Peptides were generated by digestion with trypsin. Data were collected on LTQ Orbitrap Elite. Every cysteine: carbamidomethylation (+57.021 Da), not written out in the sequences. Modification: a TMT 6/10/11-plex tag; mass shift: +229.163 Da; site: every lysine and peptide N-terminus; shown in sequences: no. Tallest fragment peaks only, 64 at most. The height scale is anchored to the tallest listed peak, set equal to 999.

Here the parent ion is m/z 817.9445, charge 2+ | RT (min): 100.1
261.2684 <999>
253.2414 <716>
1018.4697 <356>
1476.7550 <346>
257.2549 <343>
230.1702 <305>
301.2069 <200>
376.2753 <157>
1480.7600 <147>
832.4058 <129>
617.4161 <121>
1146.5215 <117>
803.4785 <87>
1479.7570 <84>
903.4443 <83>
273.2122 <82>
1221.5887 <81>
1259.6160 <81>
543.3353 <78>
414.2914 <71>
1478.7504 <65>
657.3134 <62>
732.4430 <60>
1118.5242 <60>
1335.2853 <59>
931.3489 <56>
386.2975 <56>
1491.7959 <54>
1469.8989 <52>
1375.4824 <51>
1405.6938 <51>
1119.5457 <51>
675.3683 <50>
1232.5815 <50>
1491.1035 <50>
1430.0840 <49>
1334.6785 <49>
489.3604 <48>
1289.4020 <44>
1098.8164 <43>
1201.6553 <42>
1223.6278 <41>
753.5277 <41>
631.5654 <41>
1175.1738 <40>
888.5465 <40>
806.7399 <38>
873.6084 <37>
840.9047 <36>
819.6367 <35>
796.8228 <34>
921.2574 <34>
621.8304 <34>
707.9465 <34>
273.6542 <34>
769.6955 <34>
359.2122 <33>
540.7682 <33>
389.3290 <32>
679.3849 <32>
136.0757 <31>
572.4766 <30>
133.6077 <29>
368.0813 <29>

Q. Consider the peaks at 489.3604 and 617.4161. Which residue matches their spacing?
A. A residue mass of 128.0586, that of glutamine (Q), matches the observed gap of 128.0557.

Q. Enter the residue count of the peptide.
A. 10 residues in total.

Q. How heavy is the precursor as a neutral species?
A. From (m/z − 1.00728) × 2 we get 1633.874 Da.

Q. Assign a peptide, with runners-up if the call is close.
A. AIECEADQIK - near certain

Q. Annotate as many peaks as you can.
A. 1018.4697: b7, 230.1702: intact tag, 301.2069: b1, 376.2753: y1, 832.4058: b5, 617.4161: y3, 1146.5215: b8, 803.4785: y5, 903.4443: b6, 273.2122: a1, 1221.5887: y8, 1259.6160: b9, 543.3353: b3, 414.2914: b2, 732.4430: y4, 386.2975: a2, 1334.6785: y9, 489.3604: y2

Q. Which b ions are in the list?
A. b1, b2, b3, b5, b6, b7, b8 and b9.

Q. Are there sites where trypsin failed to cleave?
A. There are none.